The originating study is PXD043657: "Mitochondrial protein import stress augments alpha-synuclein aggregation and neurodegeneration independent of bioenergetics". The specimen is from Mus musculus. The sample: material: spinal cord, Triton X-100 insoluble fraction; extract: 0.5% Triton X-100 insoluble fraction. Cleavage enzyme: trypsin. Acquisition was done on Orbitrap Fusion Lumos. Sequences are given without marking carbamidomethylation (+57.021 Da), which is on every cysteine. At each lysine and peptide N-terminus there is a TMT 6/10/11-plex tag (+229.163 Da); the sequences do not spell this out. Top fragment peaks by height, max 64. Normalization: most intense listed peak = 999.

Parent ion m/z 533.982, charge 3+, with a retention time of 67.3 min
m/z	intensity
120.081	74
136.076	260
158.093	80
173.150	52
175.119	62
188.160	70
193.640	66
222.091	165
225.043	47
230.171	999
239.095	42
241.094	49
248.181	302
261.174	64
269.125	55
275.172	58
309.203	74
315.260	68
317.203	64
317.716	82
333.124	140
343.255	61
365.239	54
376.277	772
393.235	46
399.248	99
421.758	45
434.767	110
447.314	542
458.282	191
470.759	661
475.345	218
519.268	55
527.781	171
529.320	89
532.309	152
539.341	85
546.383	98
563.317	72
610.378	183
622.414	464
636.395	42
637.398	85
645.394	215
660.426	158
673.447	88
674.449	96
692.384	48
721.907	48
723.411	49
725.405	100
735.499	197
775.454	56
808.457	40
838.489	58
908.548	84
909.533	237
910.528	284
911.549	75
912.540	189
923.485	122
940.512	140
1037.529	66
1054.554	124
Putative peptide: RYIYDNVAK
How sure: high
Lower-ranked matches: none found
Modified residues: only the fixed ones
Elemental formula: C68[13C]8H120N16[15N]2O19
Matched intensity: 49%
Bond coverage: 7 of 8
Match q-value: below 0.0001
Taxon: Mus musculus
Observed mass: 1598.924 Da
Residues the ladder does not order: I3-Y4
Ions assigned: 376.277 y1 | 447.314 y2 | 546.383 y3 | 660.426 y4 | 775.454 y5 | 193.640 b1^2 | 275.172 b2^2 | 940.512 b5 | 470.759 b5^2 | 1054.554 b6 | 527.781 b6^2 | 532.309 b2-NH3 | 645.394 b3-NH3 | 808.457 b4-NH3 | 923.485 b5-NH3 | 1037.529 b6-NH3 | 519.268 b6-NH3^2 | 136.076 immonium Y | 230.171 cleaved tag